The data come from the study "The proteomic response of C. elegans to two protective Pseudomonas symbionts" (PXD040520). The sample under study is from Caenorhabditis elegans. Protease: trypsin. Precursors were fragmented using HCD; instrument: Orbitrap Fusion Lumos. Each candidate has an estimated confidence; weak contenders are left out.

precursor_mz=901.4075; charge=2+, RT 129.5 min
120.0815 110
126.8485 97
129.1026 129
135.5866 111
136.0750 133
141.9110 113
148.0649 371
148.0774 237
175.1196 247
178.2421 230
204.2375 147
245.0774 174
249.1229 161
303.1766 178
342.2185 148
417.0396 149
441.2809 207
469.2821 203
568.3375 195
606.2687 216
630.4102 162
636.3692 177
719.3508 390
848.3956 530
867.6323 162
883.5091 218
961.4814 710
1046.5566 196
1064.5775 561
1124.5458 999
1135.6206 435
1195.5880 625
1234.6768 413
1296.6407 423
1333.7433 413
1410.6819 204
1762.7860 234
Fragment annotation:
* 175.1196 = y1
* 606.2687 = y6
* 719.3508 = y7
* 848.3956 = y8
* 961.4814 = y9
* 1124.5458 = y10
* 1195.5880 = y11
* 1296.6407 = y12
* 1410.6819 = y13
* 245.0774 = b2
* 120.0815 = imm. F
* 136.0750 = imm. Y
Assignment: EDFNTAYLELGGMGER
Est. probability: 99%
Runners-up: none
Theoretical neutral mass: 1800.7989 Da
Precursor error: +0.9 ppm
Backbone bonds with an ion: 10 of 15
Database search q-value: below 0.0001
Protein: Sodium/potassium-transporting ATPase subunit alpha (eat-6, Q27461)
Organism: Caenorhabditis elegans
Order not shown by the fragments: E1-D2, G11-E15